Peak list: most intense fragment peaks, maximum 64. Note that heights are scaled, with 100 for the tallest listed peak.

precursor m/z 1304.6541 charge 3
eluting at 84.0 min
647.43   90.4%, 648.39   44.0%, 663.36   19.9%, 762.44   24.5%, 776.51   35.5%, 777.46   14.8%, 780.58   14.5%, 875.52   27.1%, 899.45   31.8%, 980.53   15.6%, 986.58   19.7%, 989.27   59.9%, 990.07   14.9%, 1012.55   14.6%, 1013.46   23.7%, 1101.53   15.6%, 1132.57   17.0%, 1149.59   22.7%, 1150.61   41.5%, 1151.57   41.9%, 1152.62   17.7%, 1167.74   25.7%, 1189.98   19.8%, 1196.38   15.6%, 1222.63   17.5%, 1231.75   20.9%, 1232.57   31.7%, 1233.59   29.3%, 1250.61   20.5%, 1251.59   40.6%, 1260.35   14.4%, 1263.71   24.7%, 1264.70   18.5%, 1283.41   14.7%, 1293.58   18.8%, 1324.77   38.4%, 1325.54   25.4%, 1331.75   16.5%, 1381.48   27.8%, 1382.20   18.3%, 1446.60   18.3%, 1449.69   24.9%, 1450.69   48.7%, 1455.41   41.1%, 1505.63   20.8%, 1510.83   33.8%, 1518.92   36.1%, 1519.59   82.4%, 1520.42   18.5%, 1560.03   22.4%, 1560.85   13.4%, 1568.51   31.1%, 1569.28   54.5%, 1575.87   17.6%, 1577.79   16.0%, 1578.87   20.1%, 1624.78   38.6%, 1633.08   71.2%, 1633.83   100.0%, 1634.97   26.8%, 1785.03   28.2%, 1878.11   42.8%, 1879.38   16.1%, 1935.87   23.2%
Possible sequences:
1) [TMT6plex]-DNGFVHIHTPVLTSN[Deamidated]DC[Nethylmaleimide]EGAGELFQVEPSSK[TMT6plex] (55%)
2) [TMT6plex]-DNGFVHIHTPVLTSNDC[Nethylmaleimide]EGAGELFQVEPSSK[TMT6plex] via the M+1 peak (15%)
3) [TMT6plex]-DNGFVHIHTPVLTSNDC[Nethylmaleimide]EGAGELFQ[Deamidated]VEPSSK[TMT6plex] (5%)
Fragment matches for the first candidate:
647.43   90.4% (y4), 648.39   44.0% (y4 iso1), 663.36   19.9% (b4), 762.44   24.5% (b5), 776.51   35.5% (y5), 777.46   14.8% (y5 iso1), 780.58   14.5% (b12(2+)), 875.52   27.1% (y6), 899.45   31.8% (b6), 980.53   15.6% (b16-18(2+)), 986.58   19.7% (y7-17), 989.27   59.9% (b16(2+)), 990.07   14.9% (unassigned), 1012.55   14.6% (b7), 1013.46   23.7% (b25(3+)), 1101.53   15.6% (unassigned), 1132.57   17.0% (b8-17 or y8-18), 1149.59   22.7% (b8), 1150.61   41.5% (y8), 1151.57   41.9% (unassigned), 1152.62   17.7% (unassigned), 1167.74   25.7% (unassigned), 1189.98   19.8% (y30(3+)), 1196.38   15.6% (b19(2+)), 1222.63   17.5% (a9), 1231.75   20.9% (unassigned), 1232.57   31.7% (b20(2+)), 1233.59   29.3% (unassigned), 1250.61   20.5% (b9), 1251.59   40.6% (b21-18(2+)), 1260.35   14.4% (unassigned), 1263.71   24.7% (y9), 1264.70   18.5% (y9 iso1), 1283.41   14.7% (y21(2+)), 1293.58   18.8% (unassigned), 1324.77   38.4% (unassigned), 1325.54   25.4% (unassigned), 1331.75   16.5% (y22(2+)), 1381.48   27.8% (unassigned), 1382.20   18.3% (unassigned), 1446.60   18.3% (unassigned), 1449.69   24.9% (y11), 1450.69   48.7% (y24(2+)), 1455.41   41.1% (b24(2+)), 1505.63   20.8% (unassigned), 1510.83   33.8% (unassigned), 1518.92   36.1% (unassigned), 1519.59   82.4% (b25(2+)), 1520.42   18.5% (unassigned), 1560.03   22.4% (unassigned), 1560.85   13.4% (unassigned), 1568.51   31.1% (b26(2+)), 1569.28   54.5% (unassigned), 1575.87   17.6% (y26(2+)), 1577.79   16.0% (y13), 1578.87   20.1% (unassigned), 1624.78   38.6% (unassigned), 1633.08   71.2% (b27(2+)), 1633.83   100.0% (unassigned), 1634.97   26.8% (unassigned), 1785.03   28.2% (unassigned), 1878.11   42.8% (unassigned), 1879.38   16.1% (unassigned), 1935.87   23.2% (unassigned)

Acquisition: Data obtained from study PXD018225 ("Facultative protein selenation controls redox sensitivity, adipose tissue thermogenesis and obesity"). The sample was obtained from Mus musculus. Proteins were digested with trypsin. Mass spectrometer LTQ Orbitrap Velos, fragmentation CID. Fragment m/z values are accurate only to about 0.5.